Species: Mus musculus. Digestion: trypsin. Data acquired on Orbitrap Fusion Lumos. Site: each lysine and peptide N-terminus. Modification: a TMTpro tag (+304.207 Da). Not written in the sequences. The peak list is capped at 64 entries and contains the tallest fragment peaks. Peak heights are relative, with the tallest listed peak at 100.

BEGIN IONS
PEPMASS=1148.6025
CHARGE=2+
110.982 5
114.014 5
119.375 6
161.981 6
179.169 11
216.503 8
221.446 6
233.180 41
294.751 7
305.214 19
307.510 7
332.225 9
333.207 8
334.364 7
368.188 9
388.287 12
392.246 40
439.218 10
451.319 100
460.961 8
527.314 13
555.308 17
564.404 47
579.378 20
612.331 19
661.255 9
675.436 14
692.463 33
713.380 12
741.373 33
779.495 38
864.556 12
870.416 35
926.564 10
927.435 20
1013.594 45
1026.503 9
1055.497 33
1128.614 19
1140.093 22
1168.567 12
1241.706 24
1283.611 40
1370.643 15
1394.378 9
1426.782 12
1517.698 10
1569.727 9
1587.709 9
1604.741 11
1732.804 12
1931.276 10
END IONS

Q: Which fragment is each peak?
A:
  451.319 y1 +K
  564.404 y2 +L
  692.463 y3 +Q
  779.495 y4 +S
  926.564 y5 +F
  1013.594 y6 +S
  1128.614 y7 +N[Deamidated]
  1241.706 y8 +L
  1426.782 y10 +GQ
  392.246 b1 +S
  555.308 b2 +Y
  612.331 b3 +G
  741.373 b4 +E
  870.416 b5 +E
  927.435 b6 +G
  1055.497 b7 +Q
  1283.611 b9 +LN[Deamidated]
  1370.643 b10 +S
  1517.698 b11 +F
  1604.741 b12 +S
  1732.804 b13 +Q
  675.436 y3-NH3
  1587.709 b12-NH3
  527.314 a2
  713.380 a4
  1140.093 parent-NH3^2+
  305.214 intact tag

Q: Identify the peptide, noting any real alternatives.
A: SYGEEGQLN[Deamidated]SFSQLK
Estimated confidence: 0.99
Competing matches: none

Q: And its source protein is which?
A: Svs2 protein (Semg1, Q3B802), residues 220 to 234; it is shared, with other genes numbering 1.

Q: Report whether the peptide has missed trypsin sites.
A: None.

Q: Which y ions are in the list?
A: y1, y2, y3, y4, y5, y6, y7, y8 and y10.